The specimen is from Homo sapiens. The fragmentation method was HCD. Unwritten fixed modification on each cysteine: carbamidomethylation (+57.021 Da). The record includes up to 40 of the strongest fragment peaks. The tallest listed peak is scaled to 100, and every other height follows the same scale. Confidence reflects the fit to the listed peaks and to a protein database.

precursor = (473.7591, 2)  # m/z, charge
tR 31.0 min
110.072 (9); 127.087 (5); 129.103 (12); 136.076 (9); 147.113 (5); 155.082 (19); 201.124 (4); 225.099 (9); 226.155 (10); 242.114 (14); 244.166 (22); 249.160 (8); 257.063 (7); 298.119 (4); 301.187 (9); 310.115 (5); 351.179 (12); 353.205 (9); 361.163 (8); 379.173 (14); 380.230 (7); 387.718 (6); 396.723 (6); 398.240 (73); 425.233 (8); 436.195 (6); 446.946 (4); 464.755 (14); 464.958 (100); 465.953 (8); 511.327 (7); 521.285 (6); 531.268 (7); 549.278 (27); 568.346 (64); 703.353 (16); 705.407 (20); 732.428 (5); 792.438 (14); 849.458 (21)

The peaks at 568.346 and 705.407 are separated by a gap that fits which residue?
The difference is 137.061, which corresponds to histidine (H), residue mass 137.059.

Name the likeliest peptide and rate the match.
PGSHGLPGPK (firm, 99%)

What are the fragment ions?
110.072 imm(H), 127.087 a2, 129.103 y1-H2O, 147.113 y1, 155.082 b2, 225.099 int. SH, 226.155 y2-H2O, 242.114 b3, 244.166 y2, 301.187 y3, 351.179 a4, 353.205 y7^2+, 361.163 b4-H2O, 379.173 b4, 380.230 y4-H2O, 387.718 y8-H2O^2+, 396.723 y8^2+, 398.240 y4, 425.233 y9^2+, 436.195 b5, 464.755 prec-H2O^2+, 511.327 y5, 521.285 a6, 531.268 b6-H2O, 549.278 b6, 568.346 y6, 703.353 b8, 705.407 y7, 792.438 y8, 849.458 y9